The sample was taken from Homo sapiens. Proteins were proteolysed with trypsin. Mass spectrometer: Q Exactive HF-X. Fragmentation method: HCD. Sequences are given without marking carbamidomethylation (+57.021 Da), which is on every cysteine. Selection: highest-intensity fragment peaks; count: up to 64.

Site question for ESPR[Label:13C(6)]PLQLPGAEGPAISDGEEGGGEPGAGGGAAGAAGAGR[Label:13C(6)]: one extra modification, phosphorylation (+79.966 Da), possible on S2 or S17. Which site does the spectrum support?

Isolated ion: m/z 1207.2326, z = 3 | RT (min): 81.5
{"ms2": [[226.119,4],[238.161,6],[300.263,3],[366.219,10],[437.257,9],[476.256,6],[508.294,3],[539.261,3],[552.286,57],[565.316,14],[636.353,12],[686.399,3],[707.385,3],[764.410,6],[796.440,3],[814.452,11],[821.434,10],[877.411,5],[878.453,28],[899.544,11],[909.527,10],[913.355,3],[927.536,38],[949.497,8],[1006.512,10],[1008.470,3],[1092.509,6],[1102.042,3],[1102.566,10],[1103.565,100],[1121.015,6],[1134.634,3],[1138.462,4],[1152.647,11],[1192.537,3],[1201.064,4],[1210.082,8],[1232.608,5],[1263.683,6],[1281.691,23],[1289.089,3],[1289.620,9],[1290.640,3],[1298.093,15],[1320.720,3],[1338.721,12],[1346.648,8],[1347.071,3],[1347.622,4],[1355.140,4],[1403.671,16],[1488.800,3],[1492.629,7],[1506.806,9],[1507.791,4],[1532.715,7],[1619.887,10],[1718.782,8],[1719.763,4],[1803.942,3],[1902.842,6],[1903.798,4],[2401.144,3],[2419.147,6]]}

b8 at 927.536, b12 at 1281.691 and b13 at 1338.721 can be matched with the modification on S17, but not with it on S2. With the modification at S17, the peptide reads ESPR[Label:13C(6)]PLQLPGAEGPAIS[Phospho]DGEEGGGEPGAGGGAAGAAGAGR[Label:13C(6)].

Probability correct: 99%
Fragment annotation:
238.161,y2
366.219,y4
437.257,y5
508.294,y6
565.316,y7
636.353,y8
707.385,y9
764.410,y10
821.434,y11
878.453,y12
949.497,y13
1006.512,y14
1103.565,y15
552.286,y15^2
1232.608,y16
1289.620,y17
1346.648,y18
1403.671,y19
1532.715,y20
1718.782,y22
1347.071,y32^2
476.256,b4
686.399,b6
814.452,b7
927.536,b8
1152.647,b11
1281.691,b12
1338.721,b13
1506.806,b15
1619.887,b16
1902.842,y24-H3PO4
1092.509,y27-H3PO4^2
1121.015,y28-H3PO4^2
1298.093,y32-H3PO4^2
796.440,b7-H2O
909.527,b8-H2O
1134.634,b11-H2O
1263.683,b12-H2O
1488.800,b15-H2O
1803.942,b18-H3PO4
2419.147,b25-H3PO4
1210.082,b25-H3PO4^2
899.544,a8
226.119,PGA internal